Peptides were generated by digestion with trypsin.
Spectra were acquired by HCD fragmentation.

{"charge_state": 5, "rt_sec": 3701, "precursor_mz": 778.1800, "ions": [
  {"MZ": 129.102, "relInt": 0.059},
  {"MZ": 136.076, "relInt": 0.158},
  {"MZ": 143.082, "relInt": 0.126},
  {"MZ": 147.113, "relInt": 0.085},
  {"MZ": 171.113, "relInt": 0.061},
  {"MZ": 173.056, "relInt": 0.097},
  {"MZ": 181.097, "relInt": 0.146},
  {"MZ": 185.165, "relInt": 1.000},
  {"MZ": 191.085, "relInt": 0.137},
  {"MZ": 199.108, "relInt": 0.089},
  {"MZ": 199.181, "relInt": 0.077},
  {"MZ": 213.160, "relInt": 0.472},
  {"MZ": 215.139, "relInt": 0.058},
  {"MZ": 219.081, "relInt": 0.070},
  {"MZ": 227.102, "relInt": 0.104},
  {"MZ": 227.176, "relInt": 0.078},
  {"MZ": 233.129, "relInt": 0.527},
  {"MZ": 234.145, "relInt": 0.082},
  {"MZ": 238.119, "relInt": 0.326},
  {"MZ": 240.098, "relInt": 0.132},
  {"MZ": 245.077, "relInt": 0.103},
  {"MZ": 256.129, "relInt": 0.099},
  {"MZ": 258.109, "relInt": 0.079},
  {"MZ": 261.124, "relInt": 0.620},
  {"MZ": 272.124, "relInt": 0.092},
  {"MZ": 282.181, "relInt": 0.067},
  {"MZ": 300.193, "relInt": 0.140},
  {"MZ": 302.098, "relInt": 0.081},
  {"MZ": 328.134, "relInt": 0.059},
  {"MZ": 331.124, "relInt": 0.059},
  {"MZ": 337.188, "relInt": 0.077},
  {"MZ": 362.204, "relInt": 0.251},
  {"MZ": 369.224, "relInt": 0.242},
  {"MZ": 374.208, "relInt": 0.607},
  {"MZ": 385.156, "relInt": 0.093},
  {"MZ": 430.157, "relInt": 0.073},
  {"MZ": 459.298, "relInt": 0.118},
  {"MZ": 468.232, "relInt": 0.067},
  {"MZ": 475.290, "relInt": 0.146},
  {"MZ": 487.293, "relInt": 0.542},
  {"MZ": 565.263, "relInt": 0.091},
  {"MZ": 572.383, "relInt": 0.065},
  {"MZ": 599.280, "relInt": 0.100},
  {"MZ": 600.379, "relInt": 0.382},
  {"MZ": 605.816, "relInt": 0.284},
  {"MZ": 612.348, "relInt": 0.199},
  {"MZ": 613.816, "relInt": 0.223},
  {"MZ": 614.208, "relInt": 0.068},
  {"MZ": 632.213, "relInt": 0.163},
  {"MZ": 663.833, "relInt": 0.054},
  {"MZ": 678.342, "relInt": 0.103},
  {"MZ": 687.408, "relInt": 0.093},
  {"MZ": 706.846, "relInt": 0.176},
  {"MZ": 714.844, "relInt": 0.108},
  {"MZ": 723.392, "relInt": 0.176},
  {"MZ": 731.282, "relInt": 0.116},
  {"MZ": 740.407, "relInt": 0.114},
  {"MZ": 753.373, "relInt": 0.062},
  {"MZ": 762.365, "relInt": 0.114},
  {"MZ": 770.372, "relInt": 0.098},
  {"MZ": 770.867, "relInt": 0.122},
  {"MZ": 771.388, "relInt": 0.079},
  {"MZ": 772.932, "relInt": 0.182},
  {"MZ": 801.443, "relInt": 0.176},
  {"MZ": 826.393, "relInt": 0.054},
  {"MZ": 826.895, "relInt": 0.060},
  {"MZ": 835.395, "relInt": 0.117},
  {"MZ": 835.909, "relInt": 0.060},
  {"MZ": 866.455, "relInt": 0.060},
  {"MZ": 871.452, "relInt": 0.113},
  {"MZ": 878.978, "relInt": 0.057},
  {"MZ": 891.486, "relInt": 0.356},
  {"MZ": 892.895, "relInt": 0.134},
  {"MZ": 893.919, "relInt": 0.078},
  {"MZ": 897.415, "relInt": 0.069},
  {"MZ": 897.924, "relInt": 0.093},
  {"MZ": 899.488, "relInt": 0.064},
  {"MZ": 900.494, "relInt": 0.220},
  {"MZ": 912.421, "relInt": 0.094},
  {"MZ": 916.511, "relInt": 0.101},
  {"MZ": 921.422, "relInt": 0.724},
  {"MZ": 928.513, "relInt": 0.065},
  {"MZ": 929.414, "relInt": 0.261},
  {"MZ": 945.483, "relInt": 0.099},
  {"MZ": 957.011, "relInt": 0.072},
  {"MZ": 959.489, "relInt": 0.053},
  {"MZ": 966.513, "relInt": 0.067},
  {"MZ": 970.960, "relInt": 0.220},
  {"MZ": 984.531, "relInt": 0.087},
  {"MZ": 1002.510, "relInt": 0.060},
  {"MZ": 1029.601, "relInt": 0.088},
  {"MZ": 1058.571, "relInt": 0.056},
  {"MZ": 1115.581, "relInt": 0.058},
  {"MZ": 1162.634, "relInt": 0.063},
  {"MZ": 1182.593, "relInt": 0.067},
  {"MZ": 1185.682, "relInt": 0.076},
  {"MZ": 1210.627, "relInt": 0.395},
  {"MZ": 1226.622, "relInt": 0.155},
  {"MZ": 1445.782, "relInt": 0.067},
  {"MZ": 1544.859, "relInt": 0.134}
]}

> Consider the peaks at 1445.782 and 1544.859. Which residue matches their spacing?
Delta = 99.077; match: valine (V) (residue mass 99.068).

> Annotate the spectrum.
147.113 = y1, 234.145 = y2, 362.204 = y4, 475.290 = y5, 612.348 = y6, 740.407 = y7, 871.452 = y8, 984.531 = y9, 1210.627 = y11, 605.816 = y11^2, 706.846 = y13^2, 770.867 = y14^2, 835.395 = y15^2, 921.422 = y17^2, 970.960 = y18^2, 261.124 = b2, 374.208 = b3, 487.293 = b4, 600.379 = b5, 687.408 = b6, 916.511 = b8, 1029.601 = b9, 1445.782 = b12, 723.392 = b12^2, 1544.859 = b13, 772.932 = b13^2, 801.443 = b14^2, 900.494 = b16^2, 129.102 = y1-18, 966.513 = y9-18, 762.365 = y14-17^2, 826.393 = y15-18^2, 826.895 = y15-17^2, 912.421 = y17-18^2, 899.488 = b8-17, 891.486 = b16-18^2, 233.129 = a2, 459.298 = a4, 572.383 = a5, 171.113 = int(LG), 173.056 = int(GD), 181.097 = int(PT-18), 199.108 = int(PT), 199.181 = int(LL-28), 227.102 = int(PE), 227.176 = int(LL), 238.119 = int(GPT-18), 240.098 = int(EQ-18), 245.077 = int(DE), 256.129 = int(GPT), 258.109 = int(EQ), 272.124 = int(VGD), 302.098 = int(GDE), 331.124 = int(QSD), 430.157 = int(GDEQ), 136.076 = immonium Y

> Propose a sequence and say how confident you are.
PYLLISTQIRMEVGPTM(ox)VGDEQSDPELMQHLGASK
Estimated confidence: fairly high